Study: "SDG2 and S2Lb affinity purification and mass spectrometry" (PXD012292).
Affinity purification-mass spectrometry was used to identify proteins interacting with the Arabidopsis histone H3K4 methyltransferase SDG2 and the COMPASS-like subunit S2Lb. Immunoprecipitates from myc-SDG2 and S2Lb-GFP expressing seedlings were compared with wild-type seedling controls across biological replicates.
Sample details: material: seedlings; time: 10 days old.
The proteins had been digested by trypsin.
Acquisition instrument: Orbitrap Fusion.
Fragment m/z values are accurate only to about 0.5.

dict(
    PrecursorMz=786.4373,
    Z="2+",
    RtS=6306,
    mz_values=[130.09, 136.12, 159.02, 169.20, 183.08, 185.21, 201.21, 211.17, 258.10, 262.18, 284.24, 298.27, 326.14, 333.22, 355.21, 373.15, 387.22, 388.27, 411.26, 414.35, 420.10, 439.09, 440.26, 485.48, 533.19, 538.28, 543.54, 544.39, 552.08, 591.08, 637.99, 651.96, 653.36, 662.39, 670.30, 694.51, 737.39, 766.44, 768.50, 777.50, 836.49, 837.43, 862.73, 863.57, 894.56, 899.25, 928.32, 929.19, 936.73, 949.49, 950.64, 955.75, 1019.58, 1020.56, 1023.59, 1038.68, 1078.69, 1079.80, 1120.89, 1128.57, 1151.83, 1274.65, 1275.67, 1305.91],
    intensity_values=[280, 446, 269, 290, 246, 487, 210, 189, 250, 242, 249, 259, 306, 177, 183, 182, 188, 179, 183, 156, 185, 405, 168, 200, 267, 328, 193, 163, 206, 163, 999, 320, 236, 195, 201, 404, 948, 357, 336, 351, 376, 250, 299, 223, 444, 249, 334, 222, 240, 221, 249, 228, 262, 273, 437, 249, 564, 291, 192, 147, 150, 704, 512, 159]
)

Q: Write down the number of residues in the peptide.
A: Length: 13 residues.

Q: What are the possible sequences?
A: LALPVEIVPFC[Carbamidomethyl]WK
Chance of being right: 99%
Could also be: none in contention

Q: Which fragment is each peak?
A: 333.22 y2, 737.39 y5, 836.49 y6, 949.49 y7, 1078.69 y8, 1274.65 y10, 637.99 y10++, 694.51 y11++, 185.21 b2, 298.27 b3, 130.09 y1-NH3, 777.50 parent-H2O++, 159.02 Imm-W, 837.43 y6 isotope, 1275.67 y10 isotope